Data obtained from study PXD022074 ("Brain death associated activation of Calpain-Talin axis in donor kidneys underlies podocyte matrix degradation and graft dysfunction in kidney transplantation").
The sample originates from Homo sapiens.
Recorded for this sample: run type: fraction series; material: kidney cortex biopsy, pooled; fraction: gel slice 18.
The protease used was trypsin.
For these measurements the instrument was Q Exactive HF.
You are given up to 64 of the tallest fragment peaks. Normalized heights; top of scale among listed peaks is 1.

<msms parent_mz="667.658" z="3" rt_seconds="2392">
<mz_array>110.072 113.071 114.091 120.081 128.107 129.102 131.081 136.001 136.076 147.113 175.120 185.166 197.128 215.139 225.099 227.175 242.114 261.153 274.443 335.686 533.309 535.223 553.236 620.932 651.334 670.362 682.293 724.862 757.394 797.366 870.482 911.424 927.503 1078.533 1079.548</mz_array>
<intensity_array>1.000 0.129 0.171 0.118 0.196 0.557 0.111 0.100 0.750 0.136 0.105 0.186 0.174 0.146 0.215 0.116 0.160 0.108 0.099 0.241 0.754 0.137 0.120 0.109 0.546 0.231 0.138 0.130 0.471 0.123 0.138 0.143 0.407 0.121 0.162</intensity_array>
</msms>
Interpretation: [+42.0106]-AQSHSFPNYGLSHGLTSR
Match confidence: 85%
Other contenders: another sequence or form, 15%
Mods: acetylation on the N-terminus
Molecular formula: C87H129N27O28
Theoretical neutral mass: 1999.9500 Da
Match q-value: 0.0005
Stretches of unproven order: A1-Q2, S3-S5, N8-Y9, G14-S17
Fragment assignments:
m/z 110.072: imm(H)
m/z 120.081: imm(F)
m/z 136.076: imm(Y)
m/z 175.120: y1
m/z 197.128: internal-LT-H2O
m/z 215.139: internal-LT
m/z 225.099: internal-SH
m/z 242.114: b2
m/z 335.686: y6(2+)
m/z 533.309: y5
m/z 535.223: b5-H2O
m/z 553.236: b5
m/z 651.334: y12(2+)
m/z 670.362: y6
m/z 682.293: b6-H2O
m/z 724.862: y13(2+)
m/z 757.394: y7
m/z 797.366: b7
m/z 870.482: y8
m/z 927.503: y9